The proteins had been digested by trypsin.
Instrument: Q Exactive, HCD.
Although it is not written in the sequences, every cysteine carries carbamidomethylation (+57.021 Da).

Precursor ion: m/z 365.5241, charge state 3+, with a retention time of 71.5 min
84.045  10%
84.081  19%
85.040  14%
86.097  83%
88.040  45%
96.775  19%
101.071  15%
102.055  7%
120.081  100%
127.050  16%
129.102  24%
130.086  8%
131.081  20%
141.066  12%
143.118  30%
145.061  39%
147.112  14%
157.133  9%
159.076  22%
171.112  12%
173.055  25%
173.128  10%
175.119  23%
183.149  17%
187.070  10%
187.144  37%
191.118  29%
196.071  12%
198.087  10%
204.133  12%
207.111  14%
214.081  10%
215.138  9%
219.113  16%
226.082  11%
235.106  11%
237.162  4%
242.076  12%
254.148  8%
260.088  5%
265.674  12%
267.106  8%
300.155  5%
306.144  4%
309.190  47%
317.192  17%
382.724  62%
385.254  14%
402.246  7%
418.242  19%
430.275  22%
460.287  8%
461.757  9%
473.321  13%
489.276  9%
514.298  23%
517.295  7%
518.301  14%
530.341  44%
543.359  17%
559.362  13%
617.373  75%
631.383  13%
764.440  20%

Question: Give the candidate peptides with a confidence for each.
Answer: DGSAFSGGLRK
Conf.: high, 99%
Could also be: none close

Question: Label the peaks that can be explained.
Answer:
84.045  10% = n/a
84.081  19% = imm(K-NH3)
85.040  14% = n/a
86.097  83% = imm(L/I)
88.040  45% = a1
96.775  19% = n/a
101.071  15% = n/a
102.055  7% = n/a
120.081  100% = imm(F)
127.050  16% = n/a
129.102  24% = y1-H2O
130.086  8% = y1-NH3
131.081  20% = internal SA-CO
141.066  12% = internal SA-H2O
143.118  30% = internal GL-CO
145.061  39% = a2
147.112  14% = y1
157.133  9% = n/a
159.076  22% = internal SA
171.112  12% = internal GL
173.055  25% = b2
173.128  10% = n/a
175.119  23% = n/a
183.149  17% = n/a
187.070  10% = n/a
187.144  37% = n/a
191.118  29% = internal AF-CO
196.071  12% = n/a
198.087  10% = n/a
204.133  12% = n/a
207.111  14% = internal FS-CO
214.081  10% = n/a
215.138  9% = n/a
219.113  16% = internal AF
226.082  11% = n/a
235.106  11% = internal FS
237.162  4% = y4²⁺
242.076  12% = b3-H2O
254.148  8% = n/a
260.088  5% = b3
265.674  12% = y5²⁺
267.106  8% = n/a
300.155  5% = n/a
306.144  4% = internal SAF
309.190  47% = y6²⁺
317.192  17% = n/a
382.724  62% = y7²⁺
385.254  14% = n/a
402.246  7% = n/a
418.242  19% = y8²⁺
430.275  22% = n/a
460.287  8% = n/a
461.757  9% = y9²⁺
473.321  13% = y4
489.276  9% = n/a
514.298  23% = n/a
517.295  7% = n/a
518.301  14% = n/a
530.341  44% = y5
543.359  17% = n/a
559.362  13% = n/a
617.373  75% = y6
631.383  13% = n/a
764.440  20% = y7

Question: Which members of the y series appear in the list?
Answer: y1, y4, y5, y6, y7, y8 and y9.

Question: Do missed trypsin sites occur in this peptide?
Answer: 1 found, after R10.

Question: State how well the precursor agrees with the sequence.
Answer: The calculated value is m/z 365.5245, and the resulting error is -1.0 ppm.

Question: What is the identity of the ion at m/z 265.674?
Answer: The signal at m/z 265.674 corresponds to y5²⁺, namely the last 5 residues (GGLRK), charge 2+.